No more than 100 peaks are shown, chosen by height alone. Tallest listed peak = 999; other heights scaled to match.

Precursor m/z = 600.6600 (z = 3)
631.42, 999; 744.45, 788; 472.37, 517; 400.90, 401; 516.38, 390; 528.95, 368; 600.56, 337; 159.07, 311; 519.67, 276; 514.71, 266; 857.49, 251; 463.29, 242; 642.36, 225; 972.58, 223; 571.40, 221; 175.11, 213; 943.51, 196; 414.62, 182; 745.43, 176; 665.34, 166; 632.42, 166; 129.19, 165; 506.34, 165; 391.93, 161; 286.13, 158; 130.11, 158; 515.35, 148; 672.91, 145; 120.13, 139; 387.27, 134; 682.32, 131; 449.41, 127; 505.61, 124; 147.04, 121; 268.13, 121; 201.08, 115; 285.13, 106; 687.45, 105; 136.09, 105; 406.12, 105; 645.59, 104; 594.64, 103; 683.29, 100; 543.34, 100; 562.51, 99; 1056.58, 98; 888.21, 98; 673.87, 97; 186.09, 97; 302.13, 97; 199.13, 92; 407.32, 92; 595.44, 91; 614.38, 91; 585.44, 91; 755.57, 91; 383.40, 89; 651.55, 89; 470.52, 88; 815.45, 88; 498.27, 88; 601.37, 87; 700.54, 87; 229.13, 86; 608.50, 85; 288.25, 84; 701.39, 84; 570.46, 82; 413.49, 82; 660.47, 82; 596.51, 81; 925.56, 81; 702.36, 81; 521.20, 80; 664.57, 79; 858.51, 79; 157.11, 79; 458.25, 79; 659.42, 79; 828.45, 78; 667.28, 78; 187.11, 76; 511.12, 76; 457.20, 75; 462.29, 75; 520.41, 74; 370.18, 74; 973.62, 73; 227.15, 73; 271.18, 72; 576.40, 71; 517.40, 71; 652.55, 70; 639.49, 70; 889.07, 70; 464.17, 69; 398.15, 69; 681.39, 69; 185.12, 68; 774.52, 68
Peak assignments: y1-H2O = 157.11, W immonium = 159.07, y1 = 175.11, b2-H2O = 268.13, y2-NH3 = 271.18, b2 = 286.13, y2 = 288.25, y3-NH3 = 370.18, y3 = 387.27, b7²⁺ = 472.37, a4 = 515.35, y4 = 516.38, y4 13C = 517.40, b8²⁺ = 528.95, b4 = 543.34, b9-H2O²⁺ = 576.40, b9²⁺ = 585.44, y5-NH3 or a5 = 614.38, y5 = 631.42, y5 13C = 632.42, b5 = 642.36, y6 = 744.45, y6 13C = 745.43, b6 = 828.45, y7 = 857.49, y7 13C = 858.51, b7 = 943.51, y8 = 972.58, y8 13C = 973.62, b8 = 1056.58
Suggested sequence: ERKEVWDILDEVIR, secure
Mods: none
Calculated monoisotopic mass: 1798.9577 Da
Explained intensity: 45%
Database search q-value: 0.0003
Measured neutral mass: 1798.958 Da
Residues whose order the peaks leave open: E1-R2, K3-E4

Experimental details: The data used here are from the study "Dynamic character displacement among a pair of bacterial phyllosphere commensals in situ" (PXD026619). Species in the dataset: Rhizobium sp. Leaf68 and Sphingomonas sp. Leaf257. Cleavage enzyme: trypsin. Spectra from Orbitrap Fusion, fragmentation method HCD. The fragment scans are low resolution (about ±0.5 m/z).